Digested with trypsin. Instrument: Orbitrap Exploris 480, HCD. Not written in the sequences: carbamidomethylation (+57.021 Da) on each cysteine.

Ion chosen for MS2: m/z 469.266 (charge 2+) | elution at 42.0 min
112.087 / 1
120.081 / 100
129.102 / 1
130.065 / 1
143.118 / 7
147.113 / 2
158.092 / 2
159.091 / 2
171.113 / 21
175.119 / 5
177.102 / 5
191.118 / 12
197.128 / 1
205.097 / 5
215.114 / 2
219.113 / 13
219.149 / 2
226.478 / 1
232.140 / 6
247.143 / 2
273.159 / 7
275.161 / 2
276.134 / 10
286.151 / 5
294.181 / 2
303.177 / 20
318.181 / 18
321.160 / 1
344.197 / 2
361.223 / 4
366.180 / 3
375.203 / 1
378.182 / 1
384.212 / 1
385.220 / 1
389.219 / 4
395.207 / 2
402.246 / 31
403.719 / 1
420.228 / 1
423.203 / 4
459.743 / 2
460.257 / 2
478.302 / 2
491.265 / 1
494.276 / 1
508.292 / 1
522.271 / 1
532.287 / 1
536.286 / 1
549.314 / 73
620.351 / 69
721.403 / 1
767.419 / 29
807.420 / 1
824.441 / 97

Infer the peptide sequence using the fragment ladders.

The precursor appears at m/z 469.266 with charge 2+; its neutral mass is 936.517 Da.

In the y series, reading runs from the C-terminus and begins at water plus a proton (19.018):
y1 175.119: +156.101 = R
y2 232.140: +57.021 = G
y3 303.177: +71.037 = A
y4 402.246: +99.069 = V
y5 549.314: +147.068 = F
y6 620.351: +71.037 = A
y7 767.419: +147.068 = F
y8 824.441: +57.022 = G
Last y ion to MH+: 113.08 = L/I

We read the b series from the N-terminus, starting from a proton (1.007):
b2 171.113: +170.106 = a gap that could be A + V, or G + L/I
b3 318.181: +147.068 = F
b4 389.219: +71.038 = A
b5 536.286: +147.067 = F

IGFAFVAGR is the matched peptide, and its calculated mass is 936.518 Da. Caveat: nothing in these steps tells L from I.

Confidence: very strong
Matched peaks:
112.087,Imm-R-NH3
120.081,Imm-F
143.118,a2
158.092,y1-NH3
171.113,b2
175.119,y1
177.102,int(GF-CO)
191.118,int(FA-CO)
205.097,int(GF)
215.114,y2-NH3
219.113,int(FA)
219.149,int(FV-CO)
232.140,y2
247.143,int(FV)
275.161,y5++
276.134,int(GFA)
286.151,y3-NH3
303.177,y3
318.181,b3
361.223,a4
366.180,int(FAF)
375.203,int(FVAG)
384.212,y7++
385.220,y4-NH3
389.219,b4
402.246,y4
423.203,int(GFAF)
460.257,precursor-H2O++
508.292,a5
532.287,y5-NH3
536.286,b5
549.314,y5
620.351,y6
767.419,y7
807.420,y8-NH3
824.441,y8